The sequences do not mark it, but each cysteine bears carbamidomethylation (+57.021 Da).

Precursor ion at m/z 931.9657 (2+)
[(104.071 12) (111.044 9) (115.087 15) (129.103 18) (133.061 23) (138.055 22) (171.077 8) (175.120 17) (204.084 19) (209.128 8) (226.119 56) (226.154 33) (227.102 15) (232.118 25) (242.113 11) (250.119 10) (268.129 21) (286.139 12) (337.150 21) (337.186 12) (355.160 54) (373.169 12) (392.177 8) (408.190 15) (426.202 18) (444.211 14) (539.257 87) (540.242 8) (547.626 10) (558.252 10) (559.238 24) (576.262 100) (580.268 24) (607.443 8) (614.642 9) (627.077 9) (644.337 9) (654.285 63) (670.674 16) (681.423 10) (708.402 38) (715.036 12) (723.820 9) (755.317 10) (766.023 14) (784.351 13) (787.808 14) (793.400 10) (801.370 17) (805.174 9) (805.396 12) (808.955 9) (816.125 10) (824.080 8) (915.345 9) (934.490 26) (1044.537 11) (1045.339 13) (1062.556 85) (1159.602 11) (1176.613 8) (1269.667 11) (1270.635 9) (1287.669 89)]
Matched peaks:
y1 +N 133.061
y4 +TSA 392.177
y6 +PS 576.262
y8 +PQ 801.370
b2 +KP 226.154
b6 708.402
b8 +PE 934.490
b9 +Q 1062.556
b10 +P 1159.602
b11 +Q 1287.669
b11^2 644.337
y6-H2O 558.252
y6-NH3 559.238
y8-NH3 784.351
b2-NH3 209.128
b9-H2O 1044.537
b11-H2O 1269.667
b11-NH3 1270.635
int PST-H2O 268.129
int PST 286.139
int EPQ-H2O 337.150
int EPQ 355.160
int PSTS 373.169
int PSTSA 444.211
int PQPEQ 580.268
Likeliest peptide: KPKEPQPEQPQPSTSAN
Conf.: very strong, 99%
Modifications: none
Calculated mass: 1861.9170 Da
Precursor mass error: -0.1 ppm
Matched intensity: 51%
Cleavages seen: 8 of 16
Organism: Homo sapiens

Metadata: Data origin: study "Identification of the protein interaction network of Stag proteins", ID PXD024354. Species sampled: Homo sapiens. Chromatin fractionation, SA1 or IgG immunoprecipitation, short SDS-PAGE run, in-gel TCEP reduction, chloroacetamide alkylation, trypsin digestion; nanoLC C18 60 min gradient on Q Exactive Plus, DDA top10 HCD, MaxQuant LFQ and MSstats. Recorded for this sample: strain: HCT116 RAD21-mAID-mClover OsTIR1; material: chromatin-bound protein immunoprecipitate. Proteins were proteolysed with trypsin. The software merged each recognised isotope cluster into one peak at charge 1.